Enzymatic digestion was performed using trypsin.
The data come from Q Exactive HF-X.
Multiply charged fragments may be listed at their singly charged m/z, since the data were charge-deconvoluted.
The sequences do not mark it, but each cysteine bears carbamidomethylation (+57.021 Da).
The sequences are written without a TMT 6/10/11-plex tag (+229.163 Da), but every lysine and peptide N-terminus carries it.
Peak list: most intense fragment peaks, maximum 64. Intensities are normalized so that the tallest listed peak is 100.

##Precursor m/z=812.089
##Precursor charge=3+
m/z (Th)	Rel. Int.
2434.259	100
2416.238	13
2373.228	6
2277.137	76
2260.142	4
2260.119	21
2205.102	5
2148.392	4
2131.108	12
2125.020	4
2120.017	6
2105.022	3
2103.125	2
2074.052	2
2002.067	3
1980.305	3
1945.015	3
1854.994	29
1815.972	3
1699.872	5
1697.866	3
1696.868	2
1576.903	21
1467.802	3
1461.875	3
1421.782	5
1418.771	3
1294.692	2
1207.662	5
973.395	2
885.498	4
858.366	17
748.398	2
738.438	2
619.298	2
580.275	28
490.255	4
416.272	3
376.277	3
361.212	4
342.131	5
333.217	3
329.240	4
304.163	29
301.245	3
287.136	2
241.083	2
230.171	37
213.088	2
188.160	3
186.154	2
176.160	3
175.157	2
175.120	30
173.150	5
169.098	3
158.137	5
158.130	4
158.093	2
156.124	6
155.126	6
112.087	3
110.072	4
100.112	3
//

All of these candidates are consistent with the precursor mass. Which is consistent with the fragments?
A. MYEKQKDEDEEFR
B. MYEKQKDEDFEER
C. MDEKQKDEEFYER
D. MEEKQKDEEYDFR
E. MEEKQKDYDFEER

E, sequence MEEKQKDYDFEER. Series b and y, matched ions: 6 for A, 9 for B, 6 for C, 12 for D and 17 for E.

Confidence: very high
Peak annotations: 175.120 y1 | 304.163 y2 | 580.275 y4 | 858.366 y6 | 973.395 y7 | 1815.972 y10 | 1945.015 y11 | 2074.052 y12 | 361.212 b1 | 490.255 b2 | 619.298 b3 | 1461.875 b6 | 1576.903 b7 | 1854.994 b9 | 2002.067 b10 | 2131.108 b11 | 2260.142 b12 | 158.093 y1-NH3 | 287.136 y2-NH3 | 333.217 a1 | 2434.259 precursor | 112.087 R-NH3 immonium | 230.171 intact tag